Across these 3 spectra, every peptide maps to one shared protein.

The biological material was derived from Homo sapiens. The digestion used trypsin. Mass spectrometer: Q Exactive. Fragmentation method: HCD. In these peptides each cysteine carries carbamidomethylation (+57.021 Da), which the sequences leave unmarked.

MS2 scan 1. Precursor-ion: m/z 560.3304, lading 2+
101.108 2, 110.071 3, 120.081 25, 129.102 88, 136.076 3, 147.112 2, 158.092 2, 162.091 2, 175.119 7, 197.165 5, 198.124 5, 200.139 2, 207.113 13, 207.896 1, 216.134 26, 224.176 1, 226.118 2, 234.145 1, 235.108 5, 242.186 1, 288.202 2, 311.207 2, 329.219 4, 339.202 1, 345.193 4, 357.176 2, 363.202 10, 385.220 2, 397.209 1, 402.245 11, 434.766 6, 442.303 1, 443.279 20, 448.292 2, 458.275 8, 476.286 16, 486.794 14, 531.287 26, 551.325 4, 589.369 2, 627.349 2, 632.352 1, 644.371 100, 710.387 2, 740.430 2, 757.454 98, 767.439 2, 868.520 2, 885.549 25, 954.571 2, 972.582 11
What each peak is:
- 175.119: y1
- 288.202: y2
- 402.245: y3
- 531.287: y4
- 644.371: y5
- 757.454: y6
- 885.549: y7
- 443.279: y7(2+)
- 972.582: y8
- 486.794: y8(2+)
- 235.108: b2
- 363.202: b3
- 476.286: b4
- 589.369: b5
- 158.092: y1-17
- 385.220: y3-17
- 627.349: y5-17
- 740.430: y6-17
- 868.520: y7-17
- 434.766: y7-17(2+)
- 954.571: y8-18
- 345.193: b3-18
- 458.275: b4-18
- 207.113: a2
- 448.292: a4
- 551.325: precursor-18(2+)
- 198.124: int(SK-18)
- 216.134: int(SK)
- 242.186: int(KI)
- 311.207: int(SKI-18)
- 329.219: int(SKI)
- 357.176: int(LEN)
- 442.303: int(SKIL)
- 101.108: imm(K)
- 120.081: imm(F)
Suggested sequence: FSKILENLR [0.99]

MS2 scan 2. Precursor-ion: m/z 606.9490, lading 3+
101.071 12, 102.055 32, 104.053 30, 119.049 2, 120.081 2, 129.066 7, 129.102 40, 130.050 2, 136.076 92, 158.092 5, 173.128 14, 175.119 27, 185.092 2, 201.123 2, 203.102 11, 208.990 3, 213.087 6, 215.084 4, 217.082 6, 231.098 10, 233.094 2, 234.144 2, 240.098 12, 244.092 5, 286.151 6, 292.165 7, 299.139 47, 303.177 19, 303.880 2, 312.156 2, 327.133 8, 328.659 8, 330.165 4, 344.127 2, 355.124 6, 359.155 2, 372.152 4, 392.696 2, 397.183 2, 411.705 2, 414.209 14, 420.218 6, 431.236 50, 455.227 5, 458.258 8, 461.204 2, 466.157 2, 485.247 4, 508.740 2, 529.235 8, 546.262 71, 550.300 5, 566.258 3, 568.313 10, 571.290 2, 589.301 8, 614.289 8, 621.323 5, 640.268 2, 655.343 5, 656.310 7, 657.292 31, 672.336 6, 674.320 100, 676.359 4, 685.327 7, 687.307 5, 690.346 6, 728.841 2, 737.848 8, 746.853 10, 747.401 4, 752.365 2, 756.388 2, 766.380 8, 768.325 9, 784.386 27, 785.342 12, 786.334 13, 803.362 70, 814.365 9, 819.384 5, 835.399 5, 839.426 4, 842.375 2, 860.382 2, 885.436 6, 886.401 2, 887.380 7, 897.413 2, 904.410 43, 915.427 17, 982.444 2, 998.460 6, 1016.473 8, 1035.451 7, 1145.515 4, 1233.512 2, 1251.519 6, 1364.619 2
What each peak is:
- 175.119: y1
- 303.177: y2
- 431.236: y3
- 546.262: y4
- 674.320: y5
- 803.362: y6
- 904.410: y7
- 1035.451: y8
- 1251.519: y10
- 1364.619: y11
- 746.853: y12(2+)
- 327.133: b2
- 455.227: b3
- 568.313: b4
- 655.343: b5
- 784.386: b6
- 392.696: b6(2+)
- 915.427: b7
- 1016.473: b8
- 508.740: b8(2+)
- 1145.515: b9
- 158.092: y1-17
- 286.151: y2-17
- 414.209: y3-17
- 529.235: y4-17
- 656.310: y5-18
- 657.292: y5-17
- 328.659: y5-18(2+)
- 786.334: y6-17
- 886.401: y7-18
- 887.380: y7-17
- 1233.512: y10-18
- 737.848: y12-18(2+)
- 819.384: y13-18(2+)
- 550.300: b4-18
- 766.380: b6-18
- 897.413: b7-18
- 998.460: b8-18
- 299.139: a2
- 756.388: a6
- 173.128: int(LS-28)
- 201.123: int(LS)
- 203.102: int(TE-28)
- 213.087: int(TE-18)
- 215.084: int(MT-18)
- 217.082: int(SE)
- 231.098: int(TE)
- 233.094: int(MT)
- 244.092: int(QD)
- 292.165: int(YK)
- 312.156: int(LSE-18)
- 330.165: int(LSE)
- 359.155: int(TEQ)
- 372.152: int(QDQ)
- 458.258: int(KLSE)
- 461.204: int(LSEM)
- 101.071: imm(Q)
- 102.055: imm(E)
- 104.053: imm(M)
- 136.076: imm(Y)
Suggested sequence: YYKLSEMTEQDQQR [0.99]

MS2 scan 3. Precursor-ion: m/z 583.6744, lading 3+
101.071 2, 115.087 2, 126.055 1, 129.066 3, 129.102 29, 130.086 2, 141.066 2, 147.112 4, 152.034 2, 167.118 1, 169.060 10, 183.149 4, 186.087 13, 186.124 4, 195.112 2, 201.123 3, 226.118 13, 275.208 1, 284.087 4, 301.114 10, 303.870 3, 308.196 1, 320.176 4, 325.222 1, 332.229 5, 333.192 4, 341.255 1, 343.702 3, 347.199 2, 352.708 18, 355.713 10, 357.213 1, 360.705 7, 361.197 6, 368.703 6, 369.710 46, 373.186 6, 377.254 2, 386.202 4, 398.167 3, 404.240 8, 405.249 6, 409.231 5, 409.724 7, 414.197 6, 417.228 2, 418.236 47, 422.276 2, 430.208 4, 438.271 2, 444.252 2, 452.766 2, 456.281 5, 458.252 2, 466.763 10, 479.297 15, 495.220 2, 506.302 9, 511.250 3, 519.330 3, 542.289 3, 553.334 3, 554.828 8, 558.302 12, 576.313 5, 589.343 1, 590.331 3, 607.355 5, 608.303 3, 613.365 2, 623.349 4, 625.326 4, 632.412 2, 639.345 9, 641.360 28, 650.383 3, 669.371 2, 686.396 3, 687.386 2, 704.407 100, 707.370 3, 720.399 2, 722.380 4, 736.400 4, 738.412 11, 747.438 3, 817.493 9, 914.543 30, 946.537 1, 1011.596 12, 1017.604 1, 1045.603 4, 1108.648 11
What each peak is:
- 147.112: y1
- 275.208: y2
- 332.229: y3
- 479.297: y4
- 607.355: y5
- 704.407: y6
- 352.708: y6(2+)
- 817.493: y7
- 914.543: y8
- 1011.596: y9
- 506.302: y9(2+)
- 1108.648: y10
- 554.828: y10(2+)
- 186.087: b2
- 301.114: b3
- 414.197: b4
- 542.289: b5
- 641.360: b6
- 738.412: b7
- 369.710: b7(2+)
- 418.236: b8(2+)
- 466.763: b9(2+)
- 1045.603: b10
- 129.102: y1-18
- 130.086: y1-17
- 590.331: y5-17
- 687.386: y6-17
- 169.060: b2-17
- 284.087: b3-17
- 623.349: b6-18
- 720.399: b7-18
- 360.705: b7-18(2+)
- 361.197: b7-17(2+)
- 409.231: b8-18(2+)
- 409.724: b8-17(2+)
- 458.252: b9-17(2+)
- 386.202: a4
- 613.365: a6
- 1017.604: a10
- 167.118: int(PP-28)
- 186.124: int(GK)
- 195.112: int(PP)
- 226.118: int(PQ)
- 308.196: int(PPL)
- 325.222: int(KVP)
- 333.192: int(FGK)
- 341.255: int(IKV)
- 357.213: int(DIK)
- 373.186: int(PQF)
- 405.249: int(PPPL)
- 422.276: int(KVPP)
- 430.208: int(PQFG)
- 456.281: int(DIKV)
- 558.302: int(PQFGK)
- 101.071: imm(Q)
Suggested sequence: GQDIKVPPPLPQFGKK [0.99]

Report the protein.
Creatine kinase S-type, mitochondrial (CKMT2, P17540).

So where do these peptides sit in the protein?
YYKLSEMTEQDQQR (207-220), FSKILENLR (342-350), GQDIKVPPPLPQFGKK (404-419).

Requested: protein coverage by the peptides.
9% of the sequence (39 out of 419 residues).